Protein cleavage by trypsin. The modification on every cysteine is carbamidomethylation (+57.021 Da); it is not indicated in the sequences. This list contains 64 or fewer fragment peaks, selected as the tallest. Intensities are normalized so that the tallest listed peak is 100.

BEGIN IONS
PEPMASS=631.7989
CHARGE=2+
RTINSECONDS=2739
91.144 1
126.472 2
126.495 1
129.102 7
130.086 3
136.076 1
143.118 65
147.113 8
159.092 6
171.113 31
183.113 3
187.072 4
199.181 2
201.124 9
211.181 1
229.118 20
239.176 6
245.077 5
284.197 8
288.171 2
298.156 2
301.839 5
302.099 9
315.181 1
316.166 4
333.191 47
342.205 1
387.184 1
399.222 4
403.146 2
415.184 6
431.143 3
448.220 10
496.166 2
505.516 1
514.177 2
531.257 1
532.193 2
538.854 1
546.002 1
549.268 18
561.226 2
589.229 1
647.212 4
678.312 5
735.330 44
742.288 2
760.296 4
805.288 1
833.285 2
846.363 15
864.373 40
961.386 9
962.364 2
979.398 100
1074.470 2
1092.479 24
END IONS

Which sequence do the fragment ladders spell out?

The precursor ion at m/z 631.7989 carries charge 2+, so its neutral mass is 1261.583 Da.

We read the y series from the C-terminus, starting from water plus a proton (19.018):
y1 147.113: +128.095 = K
y2 333.191: +186.078 = W
y3 448.220: +115.029 = D
y4 549.268: +101.048 = T
y5 678.312: +129.044 = E
y6 735.330: +57.018 = G
y7 864.373: +129.043 = E
y8 979.398: +115.025 = D
y9 1092.479: +113.081 = L/I
From: last y ion; to: whole peptide (MH+); difference: 170.11 = possibly A + V, or G + L/I (order not shown)

b series, read from the N-terminus, starting from a proton (1.007):
b2 171.113: +170.106 = possibly A + V, or G + L/I (order not shown)
b3 284.197: +113.084 = L/I
b4 399.222: +115.025 = D

Putting the steps together: [170.106 Da]LDEGETDWK. This is not a full sequence. I and L are not distinguished.

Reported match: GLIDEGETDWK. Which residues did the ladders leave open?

Gap 170.106 -> GL (170.106)
Peptide mass: 1261.583 Da (calculated).

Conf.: firm
Ion assignments: 129.102: y_1-H2O; 130.086: y_1-NH3; 143.118: a_2; 147.113: y_1; 159.092: Imm-W; 171.113: b_2; 187.072: EG internal; 201.124: ID-CO internal; 229.118: ID internal; 245.077: DE internal; 284.197: b_3; 302.099: DEG internal; 315.181: y_2-H2O; 316.166: y_2-NH3; 333.191: y_2; 342.205: LID internal; 399.222: b_4; 403.146: GETD internal; 415.184: IDEG internal; 431.143: DEGE internal; 448.220: y_3; 531.257: y_4-H2O; 549.268: y_4; 678.312: y_5; 735.330: y_6; 846.363: y_7-H2O; 864.373: y_7; 961.386: y_8-H2O; 962.364: y_8-NH3; 979.398: y_8; 1074.470: y_9-H2O; 1092.479: y_9